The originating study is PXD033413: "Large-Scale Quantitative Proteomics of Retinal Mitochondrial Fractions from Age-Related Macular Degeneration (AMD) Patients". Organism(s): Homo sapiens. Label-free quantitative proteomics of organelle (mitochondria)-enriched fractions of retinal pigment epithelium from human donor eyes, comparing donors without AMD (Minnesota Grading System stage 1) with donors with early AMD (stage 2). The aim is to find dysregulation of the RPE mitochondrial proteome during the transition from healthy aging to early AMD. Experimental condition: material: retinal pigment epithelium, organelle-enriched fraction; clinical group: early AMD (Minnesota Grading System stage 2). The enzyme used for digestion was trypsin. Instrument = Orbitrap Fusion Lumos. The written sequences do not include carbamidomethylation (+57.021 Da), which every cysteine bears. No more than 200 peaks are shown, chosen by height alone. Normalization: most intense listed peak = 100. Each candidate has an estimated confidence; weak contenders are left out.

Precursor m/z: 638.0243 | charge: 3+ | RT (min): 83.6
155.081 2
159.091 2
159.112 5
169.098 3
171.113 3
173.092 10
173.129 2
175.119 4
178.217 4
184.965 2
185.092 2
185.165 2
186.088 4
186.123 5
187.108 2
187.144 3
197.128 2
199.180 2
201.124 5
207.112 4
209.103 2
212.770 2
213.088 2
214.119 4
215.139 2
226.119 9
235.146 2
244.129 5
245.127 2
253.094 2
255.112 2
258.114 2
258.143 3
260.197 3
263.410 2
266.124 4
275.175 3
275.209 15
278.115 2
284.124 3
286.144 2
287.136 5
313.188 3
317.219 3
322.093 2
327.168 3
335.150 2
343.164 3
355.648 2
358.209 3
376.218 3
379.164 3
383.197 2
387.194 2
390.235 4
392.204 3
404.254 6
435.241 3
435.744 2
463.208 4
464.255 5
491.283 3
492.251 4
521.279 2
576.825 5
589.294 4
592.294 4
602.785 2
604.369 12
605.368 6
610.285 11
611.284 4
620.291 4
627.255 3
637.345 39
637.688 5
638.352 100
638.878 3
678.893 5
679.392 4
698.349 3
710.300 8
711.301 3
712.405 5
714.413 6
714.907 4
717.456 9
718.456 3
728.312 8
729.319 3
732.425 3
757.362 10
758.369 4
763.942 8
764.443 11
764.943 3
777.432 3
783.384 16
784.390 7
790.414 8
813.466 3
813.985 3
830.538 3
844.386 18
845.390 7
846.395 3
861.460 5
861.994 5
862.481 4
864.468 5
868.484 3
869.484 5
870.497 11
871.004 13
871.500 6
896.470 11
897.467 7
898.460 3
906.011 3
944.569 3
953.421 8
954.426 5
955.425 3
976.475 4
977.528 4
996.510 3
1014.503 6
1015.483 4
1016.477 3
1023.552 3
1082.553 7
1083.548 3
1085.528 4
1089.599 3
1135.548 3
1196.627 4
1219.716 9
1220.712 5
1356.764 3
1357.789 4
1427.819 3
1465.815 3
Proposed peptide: TANVVAHGFANLLTLDKK (prob. 0.99)
Mods: none; Error: -3.5 ppm; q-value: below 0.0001; Protein's organism: Homo sapiens; Neutral mass: 1911.051 Da; Order taken from the database: G8-A10, T14-L15
Interpreted peaks: b2-H2O+ (155.081) | b2+ (173.092) | y3-NH3++ (187.108) | y2+ (275.209) | b3+ (287.136) | int. NVV (313.188) | y3+ (390.235) | y5+ (604.369) | y5+ isotope (605.368) | y12++ (678.893) | y12++ isotope (679.392) | y13++ (714.413) | y6+ (717.456) | y6+ isotope (718.456) | y14++ (763.942) | y14++ isotope (764.443) | y14++ 2nd isotope (764.943) | y15++ (813.466) | y7+ (830.538) | y16-NH3++ (861.994) | y16++ (870.497) | y16++ isotope (871.004) | y16++ 2nd isotope (871.500) | y17++ (906.011) | y8+ (944.569) | b11+ (1082.553) | b11+ isotope (1083.548) | y11+ (1219.716) | y11+ isotope (1220.712) | y12+ (1356.764) | y13+ (1427.819)
Another precursor seems to contribute: HQETMTPAGLSFFQCR, 3+, precursor 637.29. Ions: y1+ (175.119) | b2+ (266.124) | y2+ (335.150) | y3+ (463.208) | b5+ (627.255) | b6+ (728.312) | y6+ (844.386) | b9+ (953.421) | y9+ (1085.528)